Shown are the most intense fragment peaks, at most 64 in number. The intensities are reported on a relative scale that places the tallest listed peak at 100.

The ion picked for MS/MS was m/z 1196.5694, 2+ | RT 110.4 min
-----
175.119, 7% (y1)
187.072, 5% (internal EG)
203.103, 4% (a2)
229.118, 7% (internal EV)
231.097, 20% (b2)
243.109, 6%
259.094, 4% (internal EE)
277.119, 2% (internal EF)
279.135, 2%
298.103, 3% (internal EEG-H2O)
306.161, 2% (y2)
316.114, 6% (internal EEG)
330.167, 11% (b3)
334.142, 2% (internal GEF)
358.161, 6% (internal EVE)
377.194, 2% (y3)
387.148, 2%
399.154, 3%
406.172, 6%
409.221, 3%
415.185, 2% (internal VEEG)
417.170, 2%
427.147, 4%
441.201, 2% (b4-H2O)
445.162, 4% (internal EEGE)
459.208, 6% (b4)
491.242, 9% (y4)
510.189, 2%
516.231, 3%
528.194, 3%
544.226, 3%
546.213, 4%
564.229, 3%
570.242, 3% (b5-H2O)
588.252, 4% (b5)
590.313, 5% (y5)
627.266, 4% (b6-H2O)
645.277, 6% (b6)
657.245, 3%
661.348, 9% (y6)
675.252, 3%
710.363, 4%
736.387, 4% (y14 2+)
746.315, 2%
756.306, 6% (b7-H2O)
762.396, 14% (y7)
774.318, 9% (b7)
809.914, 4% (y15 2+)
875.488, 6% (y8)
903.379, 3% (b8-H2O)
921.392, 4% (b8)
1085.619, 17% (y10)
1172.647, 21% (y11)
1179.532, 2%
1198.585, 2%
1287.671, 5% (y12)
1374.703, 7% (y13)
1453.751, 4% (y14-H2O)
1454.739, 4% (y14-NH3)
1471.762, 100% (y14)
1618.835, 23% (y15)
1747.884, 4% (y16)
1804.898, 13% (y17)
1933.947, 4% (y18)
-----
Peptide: TEVEEGEFPSDSPLLTAVNAMR (high)
Modifications: none | Precursor mass error: -0.9 ppm | Explained intensity: 86%

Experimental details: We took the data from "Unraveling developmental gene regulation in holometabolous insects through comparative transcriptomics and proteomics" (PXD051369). Sample species: Bombyx mori. The sample: material: whole animal; time: egg, freshly laid (white); stage: egg. Proteins were subjected to digestion with trypsin. The spectra come from Orbitrap Exploris 480, and fragmentation was by HCD.